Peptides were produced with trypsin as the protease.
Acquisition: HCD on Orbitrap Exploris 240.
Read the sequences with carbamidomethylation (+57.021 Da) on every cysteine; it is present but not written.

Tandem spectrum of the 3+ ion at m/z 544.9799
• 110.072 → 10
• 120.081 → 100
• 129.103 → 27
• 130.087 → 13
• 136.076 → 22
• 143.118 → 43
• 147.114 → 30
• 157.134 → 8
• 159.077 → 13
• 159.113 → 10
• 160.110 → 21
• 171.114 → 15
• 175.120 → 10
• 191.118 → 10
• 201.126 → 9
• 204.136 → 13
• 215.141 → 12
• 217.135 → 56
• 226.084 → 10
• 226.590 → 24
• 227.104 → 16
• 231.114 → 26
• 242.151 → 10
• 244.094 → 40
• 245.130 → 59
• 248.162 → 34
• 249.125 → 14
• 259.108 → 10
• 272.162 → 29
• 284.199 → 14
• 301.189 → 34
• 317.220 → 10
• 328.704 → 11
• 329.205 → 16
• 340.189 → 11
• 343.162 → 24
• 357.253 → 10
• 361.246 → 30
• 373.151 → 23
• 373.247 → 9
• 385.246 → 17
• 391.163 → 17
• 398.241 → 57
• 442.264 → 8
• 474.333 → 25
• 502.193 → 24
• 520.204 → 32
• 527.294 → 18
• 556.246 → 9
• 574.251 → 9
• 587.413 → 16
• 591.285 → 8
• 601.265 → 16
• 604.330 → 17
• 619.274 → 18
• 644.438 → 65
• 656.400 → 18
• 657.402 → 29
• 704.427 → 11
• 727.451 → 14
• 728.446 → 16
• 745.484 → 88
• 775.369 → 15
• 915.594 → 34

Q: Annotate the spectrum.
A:
147.114 → y1
248.162 → y2
361.246 → y3
474.333 → y4
587.413 → y5
644.438 → y6
745.484 → y7
373.247 → y7++
915.594 → y9
391.163 → b3
520.204 → b4
619.274 → b5
775.369 → b7
129.103 → y1-H2O
130.087 → y1-NH3
259.108 → b2-H2O
373.151 → b3-H2O
502.193 → b4-H2O
601.265 → b5-H2O
249.125 → a2
143.118 → internal GI-CO
159.077 → internal TG
171.114 → internal GI
215.141 → internal IT
226.084 → internal NE-H2O
244.094 → internal NE
272.162 → internal GIT
284.199 → internal GLI
343.162 → internal NEV
385.246 → internal ITGL
120.081 → immonium F

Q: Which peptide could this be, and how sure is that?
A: EFNEVVGITGLILTK
Posterior probability: 0.99

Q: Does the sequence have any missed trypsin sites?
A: None present.

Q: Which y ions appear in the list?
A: y1, y2, y3, y4, y5, y6, y7 and y9.

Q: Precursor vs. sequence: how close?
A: Theoretical m/z = 544.9784, thus error = +2.7 ppm.

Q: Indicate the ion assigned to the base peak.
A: Peak m/z 120.081 -> immonium F: the immonium ion of phenylalanine.